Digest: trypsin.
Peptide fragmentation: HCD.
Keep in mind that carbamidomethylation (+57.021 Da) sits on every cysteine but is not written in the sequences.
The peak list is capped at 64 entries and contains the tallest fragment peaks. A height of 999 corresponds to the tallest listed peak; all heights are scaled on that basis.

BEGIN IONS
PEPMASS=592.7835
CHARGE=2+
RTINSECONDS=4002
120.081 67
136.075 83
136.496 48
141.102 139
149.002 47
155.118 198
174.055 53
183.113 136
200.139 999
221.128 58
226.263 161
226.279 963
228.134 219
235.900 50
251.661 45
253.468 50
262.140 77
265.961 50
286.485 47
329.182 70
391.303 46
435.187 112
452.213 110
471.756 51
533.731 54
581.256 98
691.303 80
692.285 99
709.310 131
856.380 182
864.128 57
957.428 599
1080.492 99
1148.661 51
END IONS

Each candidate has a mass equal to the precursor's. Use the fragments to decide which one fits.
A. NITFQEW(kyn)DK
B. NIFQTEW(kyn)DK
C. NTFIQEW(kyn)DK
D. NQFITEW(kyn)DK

A

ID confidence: fairly high, 90%
Peaks accounted for: 120.081: immonium F; 200.139: a2; 228.134: b2; 262.140: y2; 329.182: b3; 435.187: y3-NH3; 452.213: y3; 581.256: y4; 691.303: y5-H2O; 692.285: y5-NH3; 709.310: y5; 856.380: y6; 957.428: y7